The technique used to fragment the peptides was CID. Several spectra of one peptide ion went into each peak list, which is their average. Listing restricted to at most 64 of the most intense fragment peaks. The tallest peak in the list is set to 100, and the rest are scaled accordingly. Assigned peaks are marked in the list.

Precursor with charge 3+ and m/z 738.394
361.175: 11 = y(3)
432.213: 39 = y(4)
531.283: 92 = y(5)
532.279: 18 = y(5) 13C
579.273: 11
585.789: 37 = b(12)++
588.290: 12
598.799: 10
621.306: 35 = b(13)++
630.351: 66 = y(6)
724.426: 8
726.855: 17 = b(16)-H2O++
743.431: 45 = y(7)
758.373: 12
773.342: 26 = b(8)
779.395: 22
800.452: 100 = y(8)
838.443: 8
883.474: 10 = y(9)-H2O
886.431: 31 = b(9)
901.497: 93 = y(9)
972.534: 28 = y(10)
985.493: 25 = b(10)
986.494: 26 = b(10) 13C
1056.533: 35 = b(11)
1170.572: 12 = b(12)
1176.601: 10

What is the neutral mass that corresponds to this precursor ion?
The calculation (m/z − 1.00728) × 3 returns 2212.160 Da.

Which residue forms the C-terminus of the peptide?
It is arginine (R).

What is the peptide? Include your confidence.
* GAYSGTHVIVANAATGLVVAEGR | confident

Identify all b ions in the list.
b8, b9, b10, b11, b12 and b13.